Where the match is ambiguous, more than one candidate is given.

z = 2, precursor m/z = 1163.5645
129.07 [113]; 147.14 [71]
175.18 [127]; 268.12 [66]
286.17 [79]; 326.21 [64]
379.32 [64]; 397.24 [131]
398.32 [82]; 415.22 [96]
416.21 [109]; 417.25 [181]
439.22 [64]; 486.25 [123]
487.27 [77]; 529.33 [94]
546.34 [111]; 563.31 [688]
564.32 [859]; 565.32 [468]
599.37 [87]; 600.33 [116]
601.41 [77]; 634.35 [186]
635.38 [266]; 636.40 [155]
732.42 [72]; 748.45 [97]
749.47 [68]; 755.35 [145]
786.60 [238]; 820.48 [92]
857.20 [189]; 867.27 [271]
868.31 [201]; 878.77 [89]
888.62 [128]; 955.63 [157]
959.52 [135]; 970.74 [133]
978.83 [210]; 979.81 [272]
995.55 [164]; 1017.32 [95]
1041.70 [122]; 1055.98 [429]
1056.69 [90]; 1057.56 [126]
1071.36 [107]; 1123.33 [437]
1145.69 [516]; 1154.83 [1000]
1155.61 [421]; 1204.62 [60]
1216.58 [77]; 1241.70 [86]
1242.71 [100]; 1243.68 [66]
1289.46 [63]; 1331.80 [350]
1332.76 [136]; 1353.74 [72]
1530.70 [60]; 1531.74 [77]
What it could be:
1) VAMHNSDLSRLEQLGEENQR (90%)
Bonds covered: 6 of 19
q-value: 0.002
Protein match: Disks large homolog 5 (Dlg5, E9Q9R9)
Location: 328-347
Precursor neutral mass: 2325.114 Da
Order not shown by the fragments: V1-H4, N5-D7, L8-L14, G15-E16, N18-Q19
Explained peaks: {"175.18": "y1", "286.17": "y2-NH3", "417.25": "y3", "439.22": "b4", "529.33": "y4-NH3", "546.34": "y4", "599.37": "y10-H2O²⁺", "732.42": "y6", "755.35": "b7", "786.60": "y13²⁺", "1154.83": "precursor-H2O²⁺"}

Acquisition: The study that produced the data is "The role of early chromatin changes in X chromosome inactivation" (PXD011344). Organism(s): Mus musculus. Sample details: strain: TX1072 female embryonic stem cell line or derived clone; material: embryonic stem cell nuclear extract; extract: anti-FLAG immunoprecipitation, on-bead digest. Digestion enzyme: trypsin. Fragmentation was carried out by HCD, with Orbitrap Fusion as the instrument. Fragments were measured at unit resolution, so match them within 0.5 m/z.